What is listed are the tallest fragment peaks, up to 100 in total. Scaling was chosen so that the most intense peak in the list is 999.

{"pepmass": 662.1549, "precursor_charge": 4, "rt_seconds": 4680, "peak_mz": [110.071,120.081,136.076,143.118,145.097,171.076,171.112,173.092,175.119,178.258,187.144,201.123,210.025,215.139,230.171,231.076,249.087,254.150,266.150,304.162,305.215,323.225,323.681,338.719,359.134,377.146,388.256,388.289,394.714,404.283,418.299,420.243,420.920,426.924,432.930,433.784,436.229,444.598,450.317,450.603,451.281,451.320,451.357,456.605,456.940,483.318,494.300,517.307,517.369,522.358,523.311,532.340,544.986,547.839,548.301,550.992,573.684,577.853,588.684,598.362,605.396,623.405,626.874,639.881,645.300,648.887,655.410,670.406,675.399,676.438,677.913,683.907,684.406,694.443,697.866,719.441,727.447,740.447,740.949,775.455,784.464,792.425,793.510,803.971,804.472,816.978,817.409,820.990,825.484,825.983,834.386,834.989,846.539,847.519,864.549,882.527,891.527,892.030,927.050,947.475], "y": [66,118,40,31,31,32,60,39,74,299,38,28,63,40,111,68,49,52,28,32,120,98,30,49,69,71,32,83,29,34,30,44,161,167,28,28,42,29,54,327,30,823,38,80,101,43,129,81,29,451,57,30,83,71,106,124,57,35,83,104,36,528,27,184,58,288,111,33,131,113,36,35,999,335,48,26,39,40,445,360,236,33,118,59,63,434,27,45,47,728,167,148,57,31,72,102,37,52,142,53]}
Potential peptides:
1. (+304.21)-K(+304.21)EVETTALSTIAVATAK(+304.21) | 99%
Mods: a TMTpro tag on the N-terminus, a TMTpro tag on K1 and a TMTpro tag on K17; Chemical formula: C99[13C]21H208N22[15N]6O36; Precursor error: +2.7 ppm; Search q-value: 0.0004; Protein's organism: Mus musculus
Matched peaks: 684.406 b7++ | 451.320 y1 | 825.983 b10-H2O++ | 623.405 y3 | 522.358 y2 | 740.949 b8++ | 775.455 b9-H2O++ | 694.443 y4 | 648.887 b6++ | 784.464 b9++ | 639.881 b6-H2O++ | 834.989 b10++ | 927.050 b12++ | 675.399 b7-H2O++ | 305.215 cleaved tag | 793.510 y5 | 676.438 y4-H2O | 598.362 b5++ | 882.527 b11-H2O++ | 864.549 y6 | 547.839 b4++ | 171.112 internal AV | 846.539 y6-H2O | 892.030 b11++ M+1 | 338.719 y4-H2O++ | 483.318 b3++ | 215.139 internal TI | 173.092 internal TA | 187.144 internal TI-CO | 891.527 b11++ | 605.396 y3-H2O | 388.256 y5-H2O++ | 847.519 y6-NH3 | 145.097 internal TA-CO | 143.118 internal AV-CO | 201.123 internal LS | 433.784 b2++

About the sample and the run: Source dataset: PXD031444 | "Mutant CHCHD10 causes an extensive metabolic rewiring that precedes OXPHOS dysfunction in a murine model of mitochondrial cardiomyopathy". In terms of species, the sample is from Mus musculus. Enzyme used for proteolysis: trypsin. MS/MS on Orbitrap Fusion Lumos, fragmentation by HCD.